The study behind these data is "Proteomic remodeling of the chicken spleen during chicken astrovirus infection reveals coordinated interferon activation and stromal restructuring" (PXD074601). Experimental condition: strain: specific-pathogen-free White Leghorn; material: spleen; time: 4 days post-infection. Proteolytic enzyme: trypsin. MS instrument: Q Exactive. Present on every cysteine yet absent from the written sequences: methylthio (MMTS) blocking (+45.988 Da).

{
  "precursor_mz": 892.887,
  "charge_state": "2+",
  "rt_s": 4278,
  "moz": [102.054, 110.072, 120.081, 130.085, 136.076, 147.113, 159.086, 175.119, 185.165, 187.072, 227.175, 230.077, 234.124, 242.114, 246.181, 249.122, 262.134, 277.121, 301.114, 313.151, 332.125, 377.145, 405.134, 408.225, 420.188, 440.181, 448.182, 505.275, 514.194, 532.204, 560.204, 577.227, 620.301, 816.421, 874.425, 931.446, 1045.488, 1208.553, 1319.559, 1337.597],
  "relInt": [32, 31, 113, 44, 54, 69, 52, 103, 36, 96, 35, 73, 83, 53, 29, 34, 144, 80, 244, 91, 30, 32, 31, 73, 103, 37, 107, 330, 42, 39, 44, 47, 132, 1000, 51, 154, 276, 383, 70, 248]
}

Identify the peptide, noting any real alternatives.
ADNFEYNDPVDGSVSR
P(correct): 0.99
Not ruled out: none found

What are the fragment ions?
y1 175.119
y5 505.275
y6 620.301
y8 816.421
y9 931.446
y10 1045.488
y11 1208.553
y12 1337.597
b2 187.072
b3 301.114
b4 448.182
b5 577.227
b5-NH3 560.204
a4 420.188
internal-DN 230.077
internal-FE-CO 249.122
internal-FE 277.121
internal-DNF 377.145
internal-FEY 440.181
imm. E 102.054
imm. F 120.081
imm. Y 136.076

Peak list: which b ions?
b2, b3, b4 and b5.

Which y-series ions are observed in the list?
y1, y5, y6, y8, y9, y10, y11 and y12.